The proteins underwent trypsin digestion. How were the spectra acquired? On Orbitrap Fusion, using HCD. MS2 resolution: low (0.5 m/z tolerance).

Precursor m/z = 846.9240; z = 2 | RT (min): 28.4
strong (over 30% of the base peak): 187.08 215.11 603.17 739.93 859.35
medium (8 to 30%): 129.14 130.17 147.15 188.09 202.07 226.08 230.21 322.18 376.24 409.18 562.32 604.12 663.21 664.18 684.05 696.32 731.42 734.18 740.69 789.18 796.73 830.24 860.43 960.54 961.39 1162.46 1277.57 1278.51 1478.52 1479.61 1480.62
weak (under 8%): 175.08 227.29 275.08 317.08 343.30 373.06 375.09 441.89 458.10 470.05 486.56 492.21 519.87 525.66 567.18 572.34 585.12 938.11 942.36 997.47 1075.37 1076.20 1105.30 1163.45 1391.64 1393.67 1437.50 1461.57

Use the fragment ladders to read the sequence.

For the precursor at m/z 846.9240 in charge state 2+, the neutral mass is 1691.833 Da.

y ions in order from the C-terminus, measured from water plus a proton (19.018):
y1 147.15: +128.13 = K/Q
y2 275.08: +127.93 = K/Q
y3 376.24: +101.16 = T
y4 562.32: +186.08 = W
y5 663.21: +100.89 = T
y7 859.35: +196.14 = possibly P + V
y8 960.54: +101.19 = T
y9 1075.37: +114.83 = D
y10 1162.46: +87.09 = S
y11 1277.57: +115.11 = D
y12 1391.64: +114.07 = N
y13 1478.52: +86.88 = S
Step from the final y ion to the whole peptide (MH+): 214.32 = possibly D + V, or L/I + T

What the steps support is [214.32 Da]SNDSDT[196.14 Da]TWT(K/Q)(K/Q); they leave the rest open.

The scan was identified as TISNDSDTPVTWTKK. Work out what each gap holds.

214.32: TI, 214.132 by calculation
196.14: PV, 196.121 by calculation
The peptide's calculated mass is 1691.837 Da.

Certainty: 0.99
Peak annotations: 147.15 = y1, 187.08 = a2, 215.11 = b2, 275.08 = y2, 376.24 = y3, 562.32 = y4, 663.21 = y5, 664.18 = y5 M+1, 696.32 = y12^2, 739.93 = y13^2, 796.73 = y14^2, 859.35 = y7, 942.36 = y8-H2O, 960.54 = y8, 1075.37 = y9, 1076.20 = y9 M+1, 1162.46 = y10, 1163.45 = y10 M+1, 1277.57 = y11, 1391.64 = y12, 1461.57 = y13-NH3, 1478.52 = y13